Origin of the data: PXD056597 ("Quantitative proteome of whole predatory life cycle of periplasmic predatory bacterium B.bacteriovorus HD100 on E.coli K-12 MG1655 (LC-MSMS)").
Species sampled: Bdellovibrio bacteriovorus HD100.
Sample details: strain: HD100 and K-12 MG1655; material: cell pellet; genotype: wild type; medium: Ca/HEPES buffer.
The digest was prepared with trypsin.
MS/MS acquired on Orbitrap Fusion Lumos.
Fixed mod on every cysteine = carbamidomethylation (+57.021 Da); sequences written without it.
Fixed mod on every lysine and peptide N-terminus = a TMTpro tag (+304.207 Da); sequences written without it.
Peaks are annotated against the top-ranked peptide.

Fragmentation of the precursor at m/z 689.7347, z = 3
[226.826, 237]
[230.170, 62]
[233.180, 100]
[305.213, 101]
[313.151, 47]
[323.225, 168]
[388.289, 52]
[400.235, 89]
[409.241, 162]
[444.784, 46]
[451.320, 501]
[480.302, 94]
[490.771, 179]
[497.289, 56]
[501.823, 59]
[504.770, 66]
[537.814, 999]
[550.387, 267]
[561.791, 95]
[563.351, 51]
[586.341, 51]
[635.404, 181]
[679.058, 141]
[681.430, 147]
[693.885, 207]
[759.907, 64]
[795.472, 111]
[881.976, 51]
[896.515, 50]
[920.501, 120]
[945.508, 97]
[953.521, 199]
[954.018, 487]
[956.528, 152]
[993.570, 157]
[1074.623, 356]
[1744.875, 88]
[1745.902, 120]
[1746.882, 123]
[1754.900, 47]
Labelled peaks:
451.320: y(1) +K
550.387: y(2) +V
681.430: y(3) +M
795.472: y(4) +N
896.515: y(5) +T
993.570: y(6) +P
497.289: y(6)^2
444.784: b(6)^2
480.302: b(7)^2 +A
1074.623: b(8) +D
537.814: b(8)^2
586.341: b(9)^2 +P
693.885: b(11)^2 +TN
759.907: y(12)-NH3^2
313.151: internal PTN
305.213: cleaved tag
Call: RAGVTVADPTNMVK [99%]
Modified residues: only the fixed ones
Calculated monoisotopic mass: 2066.1803 Da
Precursor mass error: +0.9 ppm
Bonds covered: 8 of 13
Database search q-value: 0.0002
From protein: Acriflavin resistance protein (acrD, Q6MP63)
Species: Bdellovibrio bacteriovorus
Observed mass: 2066.182 Da